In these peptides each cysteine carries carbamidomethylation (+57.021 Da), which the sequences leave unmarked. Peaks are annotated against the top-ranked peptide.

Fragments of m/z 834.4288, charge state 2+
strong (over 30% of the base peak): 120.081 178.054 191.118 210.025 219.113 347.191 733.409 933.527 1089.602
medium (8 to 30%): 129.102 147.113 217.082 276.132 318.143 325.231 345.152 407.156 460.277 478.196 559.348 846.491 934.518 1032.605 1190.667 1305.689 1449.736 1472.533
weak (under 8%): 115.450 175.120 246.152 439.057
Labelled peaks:
147.113 → y1
347.191 → y3
460.277 → y4
559.348 → y5
733.409 → y7
846.491 → y8
933.527 → y9
1032.605 → y10
1089.602 → y11
1190.667 → y12
1305.689 → y13
1449.736 → y15
219.113 → b2
276.132 → b3
478.196 → b5
129.102 → y1-H2O
345.152 → b4-H2O
191.118 → a2
217.082 → int DT
407.156 → int FGSD
120.081 → immonium F
Candidate peptides: {"AFGSDTGVSLSSVIAEK": "99%"}
Modifications: none; Monoisotopic mass: 1666.8414 Da; Explained intensity: 81%; Bonds covered: 13 of 16; Source protein: Mitochondrial RNA binding complex 1 subunit (LtaPh_3327400, A0A640KWS6); Protein positions: 563-579

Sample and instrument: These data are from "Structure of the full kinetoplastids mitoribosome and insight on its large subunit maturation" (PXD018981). Species listed for the study: Leishmania tarentolae and Trypanosoma cruzi cruzi. The sample was digested using trypsin. The spectra were recorded on Q Exactive.